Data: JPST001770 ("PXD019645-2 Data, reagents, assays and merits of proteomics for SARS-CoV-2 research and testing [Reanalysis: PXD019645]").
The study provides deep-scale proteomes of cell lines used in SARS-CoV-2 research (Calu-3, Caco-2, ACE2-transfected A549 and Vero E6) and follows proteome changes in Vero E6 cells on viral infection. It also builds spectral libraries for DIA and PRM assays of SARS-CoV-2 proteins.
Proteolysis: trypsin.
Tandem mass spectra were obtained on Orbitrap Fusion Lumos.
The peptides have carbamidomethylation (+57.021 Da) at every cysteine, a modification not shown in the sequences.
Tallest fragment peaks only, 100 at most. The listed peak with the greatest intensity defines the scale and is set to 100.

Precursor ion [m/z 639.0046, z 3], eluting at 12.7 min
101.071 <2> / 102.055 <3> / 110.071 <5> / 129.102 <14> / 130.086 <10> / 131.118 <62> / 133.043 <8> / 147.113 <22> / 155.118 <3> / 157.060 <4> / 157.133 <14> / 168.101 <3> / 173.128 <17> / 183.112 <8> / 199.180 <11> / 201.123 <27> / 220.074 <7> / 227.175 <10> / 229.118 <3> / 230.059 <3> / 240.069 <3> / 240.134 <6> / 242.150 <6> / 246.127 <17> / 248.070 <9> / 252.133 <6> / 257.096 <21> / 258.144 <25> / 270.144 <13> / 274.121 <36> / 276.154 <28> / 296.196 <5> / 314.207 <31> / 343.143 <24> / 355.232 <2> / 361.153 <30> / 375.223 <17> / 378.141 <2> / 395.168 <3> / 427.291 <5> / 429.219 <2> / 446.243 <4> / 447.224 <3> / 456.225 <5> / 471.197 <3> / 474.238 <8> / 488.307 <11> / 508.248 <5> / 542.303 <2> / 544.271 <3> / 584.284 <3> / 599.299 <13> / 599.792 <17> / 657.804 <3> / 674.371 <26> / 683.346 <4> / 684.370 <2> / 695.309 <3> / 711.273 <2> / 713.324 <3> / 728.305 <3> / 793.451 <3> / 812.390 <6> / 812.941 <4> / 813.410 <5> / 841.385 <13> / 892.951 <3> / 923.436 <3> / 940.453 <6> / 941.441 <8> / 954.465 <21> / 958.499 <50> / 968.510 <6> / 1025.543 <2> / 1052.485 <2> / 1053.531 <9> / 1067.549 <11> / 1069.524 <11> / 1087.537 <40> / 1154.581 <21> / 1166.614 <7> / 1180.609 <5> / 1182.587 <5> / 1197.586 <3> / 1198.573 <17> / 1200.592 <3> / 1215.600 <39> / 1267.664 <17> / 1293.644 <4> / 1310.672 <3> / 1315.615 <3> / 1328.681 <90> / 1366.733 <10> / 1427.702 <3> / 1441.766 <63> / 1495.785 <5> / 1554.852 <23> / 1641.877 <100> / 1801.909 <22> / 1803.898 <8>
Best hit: LCSLLLQEHFGEIVEK (very high)
Elemental formula: C86H139N21O26S; Error: -0.1 ppm; Matched intensity: 73%; Bond coverage: 13 of 15; Order not fixed by the main ion series: H9-F10, G11-E12
Assignments:
m/z 101.071: imm(Q)
m/z 102.055: imm(E)
m/z 110.071: imm(H)
m/z 129.102: y1-H2O+
m/z 130.086: y1-NH3+
m/z 133.043: imm(C(cam))
m/z 147.113: y1+
m/z 173.128: internal SL-CO
m/z 183.112: internal SL-H2O
m/z 199.180: internal LL-CO
m/z 201.123: internal SL
m/z 220.074: internal CS-CO
m/z 227.175: internal LL
m/z 229.118: internal VE
m/z 230.059: internal CS-H2O
m/z 242.150: internal LQ
m/z 246.127: a2+
m/z 248.070: internal CS
m/z 258.144: y2-H2O+
m/z 274.121: b2+
m/z 276.154: y2+
m/z 296.196: internal SLL-H2O
m/z 314.207: internal SLL
m/z 343.143: b3-H2O+
m/z 355.232: internal LLQ
m/z 361.153: b3+
m/z 375.223: y3+
m/z 395.168: internal QEH
m/z 427.291: internal SLLL
m/z 446.243: a4+
m/z 447.224: internal FGEI
m/z 456.225: b4-H2O+
m/z 471.197: internal EHFG
m/z 474.238: b4+
m/z 488.307: y4+
m/z 508.248: internal LQEH
m/z 544.271: y9++
m/z 599.299: y10-H2O++
m/z 599.792: y10-NH3++
m/z 674.371: y6+
m/z 892.951: y15-NH3++
m/z 958.499: y8+
m/z 1069.524: y9-H2O+
m/z 1087.537: y9+
m/z 1197.586: y10-H2O+
m/z 1198.573: y10-NH3+
m/z 1215.600: y10+
m/z 1310.672: y11-H2O+
m/z 1328.681: y11+
m/z 1427.702: b12+
m/z 1441.766: y12+
m/z 1554.852: y13+
m/z 1641.877: y14+
m/z 1801.909: y15+